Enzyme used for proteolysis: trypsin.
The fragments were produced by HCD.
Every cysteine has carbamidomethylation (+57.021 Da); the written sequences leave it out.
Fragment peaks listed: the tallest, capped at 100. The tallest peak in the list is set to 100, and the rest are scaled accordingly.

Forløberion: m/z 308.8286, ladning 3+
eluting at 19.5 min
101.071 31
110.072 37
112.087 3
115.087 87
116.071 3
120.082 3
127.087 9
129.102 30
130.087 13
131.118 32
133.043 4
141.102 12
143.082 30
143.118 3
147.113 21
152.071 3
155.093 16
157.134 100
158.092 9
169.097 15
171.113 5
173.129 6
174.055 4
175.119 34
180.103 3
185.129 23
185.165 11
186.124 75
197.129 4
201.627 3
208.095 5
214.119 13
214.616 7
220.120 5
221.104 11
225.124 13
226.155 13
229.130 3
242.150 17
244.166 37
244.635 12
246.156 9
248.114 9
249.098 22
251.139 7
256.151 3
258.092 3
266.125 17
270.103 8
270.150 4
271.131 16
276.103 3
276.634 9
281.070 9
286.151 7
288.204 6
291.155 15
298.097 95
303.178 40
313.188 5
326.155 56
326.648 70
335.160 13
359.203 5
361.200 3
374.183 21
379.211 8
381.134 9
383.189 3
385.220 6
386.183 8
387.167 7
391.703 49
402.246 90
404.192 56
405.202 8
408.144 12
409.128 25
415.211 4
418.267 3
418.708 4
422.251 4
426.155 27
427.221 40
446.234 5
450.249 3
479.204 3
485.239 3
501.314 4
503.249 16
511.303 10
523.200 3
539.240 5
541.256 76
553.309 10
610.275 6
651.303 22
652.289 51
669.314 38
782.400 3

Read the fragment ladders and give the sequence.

The precursor ion at m/z 308.8286 carries charge 3+, so its neutral mass is 923.464 Da.

y ions, from the C-terminus, starting at water plus a proton (19.018):
y1 147.113: +128.095 = K
y2 244.166: +97.053 = P
y3 404.192: +160.026 = C(+57.02)
y4 541.256: +137.064 = H
y5 669.314: +128.058 = Q
y6 782.400: +113.086 = L/I
Subtracting the last y ion from MH+: 142.07 = tentatively A + A

What the steps support is (142.07 Da)LQHCPK; they leave the rest open. L is written for L/I.

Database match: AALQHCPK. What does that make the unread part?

142.07: AA, 142.074 by calculation
Calculated mass 923.465 Da; observed 923.464 Da.

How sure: 0.99
Annotated peaks:
a2: 115.087
y4: 541.256
y5-NH3^2+: 326.648
y3: 404.192
y5-NH3: 652.289
y6^2+: 391.703
y7^2+: 427.221
y5: 669.314
y2: 244.166
H immonium: 110.072
Q immonium: 101.071
b2: 143.082
y1-H2O: 129.102
QHC internal: 426.155
y1: 147.113
y4^2+: 271.131
y1-NH3: 130.087
y5^2+: 335.160
y2-H2O: 226.155
LQH internal: 379.211
y3-H2O: 386.183
y3-NH3: 387.167
ALQ internal: 313.188
LQHC internal: 539.240
y7-NH3^2+: 418.708
C(cam) immonium: 133.043
ALQH internal: 450.249
y6: 782.400
y6-NH3^2+: 383.189